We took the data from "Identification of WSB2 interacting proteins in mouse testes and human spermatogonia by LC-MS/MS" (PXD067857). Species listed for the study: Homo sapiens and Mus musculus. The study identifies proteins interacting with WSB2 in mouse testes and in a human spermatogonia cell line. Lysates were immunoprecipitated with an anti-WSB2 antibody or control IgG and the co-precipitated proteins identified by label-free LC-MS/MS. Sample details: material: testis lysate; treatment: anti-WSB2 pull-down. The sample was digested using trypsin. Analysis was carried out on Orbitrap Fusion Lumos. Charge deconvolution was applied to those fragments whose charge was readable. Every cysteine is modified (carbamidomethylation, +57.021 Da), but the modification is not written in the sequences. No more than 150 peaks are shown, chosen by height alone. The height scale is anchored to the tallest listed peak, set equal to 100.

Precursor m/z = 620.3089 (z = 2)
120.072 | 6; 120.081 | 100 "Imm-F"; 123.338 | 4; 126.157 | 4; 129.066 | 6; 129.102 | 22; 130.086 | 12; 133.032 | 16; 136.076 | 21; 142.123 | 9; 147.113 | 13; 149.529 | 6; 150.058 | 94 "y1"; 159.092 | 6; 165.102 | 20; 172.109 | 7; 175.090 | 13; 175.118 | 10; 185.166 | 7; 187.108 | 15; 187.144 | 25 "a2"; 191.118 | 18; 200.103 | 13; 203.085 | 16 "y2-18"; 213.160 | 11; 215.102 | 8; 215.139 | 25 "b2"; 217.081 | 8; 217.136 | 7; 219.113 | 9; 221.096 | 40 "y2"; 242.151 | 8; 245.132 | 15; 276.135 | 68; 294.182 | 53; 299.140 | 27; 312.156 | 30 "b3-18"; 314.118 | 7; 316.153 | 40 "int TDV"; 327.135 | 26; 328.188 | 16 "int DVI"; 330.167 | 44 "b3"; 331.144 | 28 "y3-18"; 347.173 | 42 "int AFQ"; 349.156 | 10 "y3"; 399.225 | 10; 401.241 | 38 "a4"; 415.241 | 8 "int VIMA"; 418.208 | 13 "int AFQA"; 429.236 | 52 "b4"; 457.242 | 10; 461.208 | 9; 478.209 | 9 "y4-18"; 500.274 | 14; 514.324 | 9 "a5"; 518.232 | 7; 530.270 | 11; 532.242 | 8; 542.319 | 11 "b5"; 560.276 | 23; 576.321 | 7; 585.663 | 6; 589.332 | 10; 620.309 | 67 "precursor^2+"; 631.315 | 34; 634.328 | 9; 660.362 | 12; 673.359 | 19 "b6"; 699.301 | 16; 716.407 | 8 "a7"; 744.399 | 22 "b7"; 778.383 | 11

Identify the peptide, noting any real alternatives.
ITDVIMAFQAM
Est. probability: 0.99
Next best: -

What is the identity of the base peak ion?
m/z 120.081 is due to Imm-F, that is, the immonium ion of phenylalanine.